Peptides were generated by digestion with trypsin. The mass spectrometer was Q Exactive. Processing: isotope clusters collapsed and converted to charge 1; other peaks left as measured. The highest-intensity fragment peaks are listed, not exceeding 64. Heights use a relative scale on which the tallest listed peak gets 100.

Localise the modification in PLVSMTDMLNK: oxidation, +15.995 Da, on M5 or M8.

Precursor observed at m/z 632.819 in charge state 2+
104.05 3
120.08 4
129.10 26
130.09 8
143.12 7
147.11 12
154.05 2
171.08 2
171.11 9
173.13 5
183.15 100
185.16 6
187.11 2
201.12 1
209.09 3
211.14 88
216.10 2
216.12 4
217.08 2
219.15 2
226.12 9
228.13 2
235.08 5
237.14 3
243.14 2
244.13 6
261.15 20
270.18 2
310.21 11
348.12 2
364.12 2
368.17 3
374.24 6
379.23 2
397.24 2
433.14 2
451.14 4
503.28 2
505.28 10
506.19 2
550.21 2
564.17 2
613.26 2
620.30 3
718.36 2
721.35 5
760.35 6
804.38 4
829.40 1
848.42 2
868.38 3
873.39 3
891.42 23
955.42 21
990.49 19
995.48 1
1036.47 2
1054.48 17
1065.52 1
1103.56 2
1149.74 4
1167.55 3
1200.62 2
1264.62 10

The location is M5: PLVSM(ox)TDMLNK. Compatible with y4 at 505.28, y6 at 721.35 and b7 at 760.35: M5. Not compatible: M8.

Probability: 99%
What each peak is:
imm M: 104.05
y1-H2O: 129.10
y1-NH3: 130.09
y1: 147.11
a2: 183.15
int(VS): 187.11
b2: 211.14
int(TD): 217.08
int(LN): 228.13
int(SM(ox)): 235.08
y2-H2O: 243.14
y2-NH3: 244.13
y2: 261.15
b3: 310.21
int(TDM): 348.12
int(M(ox)TD): 364.12
y3: 374.24
b4-H2O: 379.23
b4: 397.24
int(SM(ox)TD): 451.14
y4: 505.28
y5: 620.30
y6: 721.35
b7: 760.35
y7-CH4SO: 804.38
b8-H2O: 873.39
y8-CH4SO: 891.42
y8: 955.42
y9-CH4SO: 990.49
y9-H2O: 1036.47
y9: 1054.48
prec: 1264.62